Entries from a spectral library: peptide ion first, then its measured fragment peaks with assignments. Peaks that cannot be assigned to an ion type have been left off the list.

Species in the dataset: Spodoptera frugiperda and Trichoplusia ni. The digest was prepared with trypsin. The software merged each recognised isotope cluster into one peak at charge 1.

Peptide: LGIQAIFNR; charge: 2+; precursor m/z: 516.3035
pico 143.118 intens. 9 = a(2)
pico 171.112 intens. 13 = b(2)
pico 175.119 intens. 4 = y(1)
pico 242.150 intens. 10 = int. IQ
pico 272.137 intens. 4 = y(2)-NH3
pico 284.196 intens. 4 = b(3)
pico 289.162 intens. 9 = y(2)
pico 299.173 intens. 3 = int. GIQ
pico 370.210 intens. 3 = int. GIQA
pico 412.256 intens. 3 = b(4)
pico 419.203 intens. 3 = y(3)-NH3
pico 436.229 intens. 31 = y(3)
pico 483.294 intens. 4 = b(5)
pico 549.314 intens. 38 = y(4)
pico 620.352 intens. 100 = y(5)
pico 731.384 intens. 21 = y(6)-NH3
pico 748.411 intens. 95 = y(6)
pico 861.490 intens. 8 = y(7)
pico 918.517 intens. 53 = y(8)
Assignment confidence: near certain